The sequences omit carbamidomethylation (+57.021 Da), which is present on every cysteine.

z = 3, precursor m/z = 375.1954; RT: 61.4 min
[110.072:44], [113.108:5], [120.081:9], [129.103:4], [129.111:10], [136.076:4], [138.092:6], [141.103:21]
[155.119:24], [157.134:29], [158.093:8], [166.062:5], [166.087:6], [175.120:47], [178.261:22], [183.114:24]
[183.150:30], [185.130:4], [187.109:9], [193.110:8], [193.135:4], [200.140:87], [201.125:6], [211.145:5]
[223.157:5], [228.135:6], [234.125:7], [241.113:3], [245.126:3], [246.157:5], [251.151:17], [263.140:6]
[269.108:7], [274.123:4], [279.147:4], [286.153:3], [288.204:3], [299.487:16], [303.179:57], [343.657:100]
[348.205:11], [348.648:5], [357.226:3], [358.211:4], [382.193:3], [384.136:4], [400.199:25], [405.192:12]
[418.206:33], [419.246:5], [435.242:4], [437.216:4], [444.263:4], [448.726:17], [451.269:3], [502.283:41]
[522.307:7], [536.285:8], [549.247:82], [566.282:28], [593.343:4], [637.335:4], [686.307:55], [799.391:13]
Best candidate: NLPLHMDGAR [99%]
Modified residues: none; Molecular formula: C47H78N16O14S; Residues the ladder does not order: N1-L2
Identified fragments:
110.07,H immonium
158.09,y1-17
175.12,y1
183.15,internal LP-28
200.14,a2
211.15,internal LP
223.16,internal LH-28
228.14,b2
241.11,internal HM-28
246.16,y2
251.15,internal LH
269.11,internal HM
286.15,y3-17
299.49,y8^3
303.18,y3
343.66,y6^2
348.21,internal PLH
382.19,internal LHM
384.14,internal HMD
400.20,y7^2
418.21,y4
448.73,y8^2
549.25,y5
686.31,y6
799.39,y7

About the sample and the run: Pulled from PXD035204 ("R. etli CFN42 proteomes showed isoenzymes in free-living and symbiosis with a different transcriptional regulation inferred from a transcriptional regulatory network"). Source species: Rhizobium etli CFN 42. Conditions of this sample: strain: CFN42; material: bacteroids from root nodules; setting: symbiosis with Phaseolus vulgaris; time: 18 days post-inoculation. For digestion, trypsin was used. Which instrument and fragmentation? LTQ and HCD.